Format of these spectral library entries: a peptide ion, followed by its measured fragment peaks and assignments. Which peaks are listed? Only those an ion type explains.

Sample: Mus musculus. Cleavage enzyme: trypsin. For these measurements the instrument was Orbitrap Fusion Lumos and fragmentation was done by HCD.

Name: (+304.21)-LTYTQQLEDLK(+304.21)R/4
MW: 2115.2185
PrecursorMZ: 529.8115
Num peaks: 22
101.07 90 imm. Q
136.08 999 imm. Y
175.12 123 y1+
305.21 362 tag ion
360.76 173 y3++
390.30 125 a1+
418.27 127 y4++
418.30 515 b1+
482.79 288 y5++
501.34 349 b2-H2O+
519.35 729 b2+
539.33 479 y6++
594.35 83 y7-H2O++
594.85 190 y7-NH3++
603.36 635 y7++
654.42 116 a3+
658.88 381 y8-NH3++
664.40 144 b3-H2O+
667.39 219 y8++
682.41 539 b3+
765.45 168 b4-H2O+
783.46 119 b4+
Conf.: firm

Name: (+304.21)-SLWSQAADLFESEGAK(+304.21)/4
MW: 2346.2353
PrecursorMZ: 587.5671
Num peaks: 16
101.07 75 imm. Q
102.06 447 imm. E
120.08 366 imm. F
159.09 336 imm. W
305.22 147 tag ion
392.25 239 b1+
451.32 999 y1+
505.33 596 b2+
522.36 298 y2+
579.38 516 y3+
663.41 114 a3+
691.41 288 b3+
708.42 107 y4+
760.43 153 b4-H2O+
795.45 182 y5+
1163.60 137 b8+
Conf.: firm